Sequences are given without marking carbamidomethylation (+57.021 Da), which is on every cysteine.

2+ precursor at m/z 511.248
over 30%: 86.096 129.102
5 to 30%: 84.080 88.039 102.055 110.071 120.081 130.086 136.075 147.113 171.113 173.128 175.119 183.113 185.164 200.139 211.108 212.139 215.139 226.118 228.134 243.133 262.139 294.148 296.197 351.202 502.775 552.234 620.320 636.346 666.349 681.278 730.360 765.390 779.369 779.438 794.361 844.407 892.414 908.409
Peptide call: INIEEEM[+15.9949]K
Estimated confidence: 0.99
Modified residues: oxidation on M7
Formula: C42H72N10O17S
Share of listed intensity explained: 65%
Backbone bonds with an ion: 6 of 7
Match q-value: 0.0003
Observed mass: 1020.481 Da
Order not fixed by the main ion series: none
Fragment ions: 147.113 is y1+; 294.148 is y2+; 552.234 is y4+; 681.278 is y5+; 794.361 is y6+; 908.409 is y7+; 228.134 is b2+; 129.102 is y1-H2O+; 130.086 is y1-NH3+; 730.360 is y6-CH4SO+; 844.407 is y7-CH4SO+; 211.108 is b2-NH3+; 200.139 is a2+; 215.139 is internal-IE-CO; 243.133 is internal-IE; 84.080 is immonium K-NH3; 86.096 is immonium L/I; 102.055 is immonium E

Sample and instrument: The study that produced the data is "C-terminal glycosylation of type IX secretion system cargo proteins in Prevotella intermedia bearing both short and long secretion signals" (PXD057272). Organism: Prevotella intermedia ATCC 25611 = DSM 20706. Experimental condition: strain: ATCC 25611; medium: brain-heart infusion and tryptic soy broth with hemin, vitamin K and cysteine; time: 24 h growth. Digestion: trypsin. Acquired on Orbitrap Fusion Lumos.